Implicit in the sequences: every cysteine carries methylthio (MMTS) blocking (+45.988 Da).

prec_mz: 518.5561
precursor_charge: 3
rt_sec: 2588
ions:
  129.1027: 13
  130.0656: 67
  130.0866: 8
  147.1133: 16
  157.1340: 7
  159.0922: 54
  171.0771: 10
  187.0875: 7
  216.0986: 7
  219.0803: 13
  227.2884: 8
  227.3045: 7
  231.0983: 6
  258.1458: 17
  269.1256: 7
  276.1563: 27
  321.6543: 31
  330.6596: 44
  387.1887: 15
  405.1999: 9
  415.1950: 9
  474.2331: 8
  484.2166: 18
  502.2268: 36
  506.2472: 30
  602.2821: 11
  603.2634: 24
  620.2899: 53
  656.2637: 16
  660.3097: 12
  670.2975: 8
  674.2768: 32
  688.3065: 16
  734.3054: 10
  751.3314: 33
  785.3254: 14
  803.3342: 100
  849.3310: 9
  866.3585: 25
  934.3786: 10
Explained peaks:
y1-H2O	129.10
y1-NH3	130.09
y1	147.11
W immonium	159.09
internal-NT	216.10
internal-TE	231.10
y2-H2O	258.15
b2-NH3	269.13
y2	276.16
y3-H2O	387.19
y3	405.20
b3	415.20
a4	474.23
b4-H2O	484.22
b4	502.23
y4	506.25
y5-H2O	602.28
y5-NH3	603.26
y5	620.29
a5	660.31
b5-H2O	670.30
b5	688.31
y6-NH3	734.31
y6	751.33
b6-H2O	785.33
b6	803.33
y7-NH3	849.33
y7	866.36
b7	934.38
Top hit: ERESWDMNTEEK - high
Modifications: none
Molecular formula: C63H96N18O26S
Precursor error: +0.1 ppm
Share of listed intensity explained: 72%
Backbone bonds with an ion: 9 of 11
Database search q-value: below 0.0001
Order taken from the database: E1-E3

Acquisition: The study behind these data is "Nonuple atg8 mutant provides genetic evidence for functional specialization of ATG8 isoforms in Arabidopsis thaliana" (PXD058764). The material is from Arabidopsis thaliana. Conditions of this sample: strain: Col-0; material: seedlings, 7-day-old; extract: streptavidin pull-down of biotinylated proteins, on-bead trypsin digest. Digestion protease: trypsin. Tandem mass spectra were obtained on Orbitrap Exploris 480 by means of HCD fragmentation.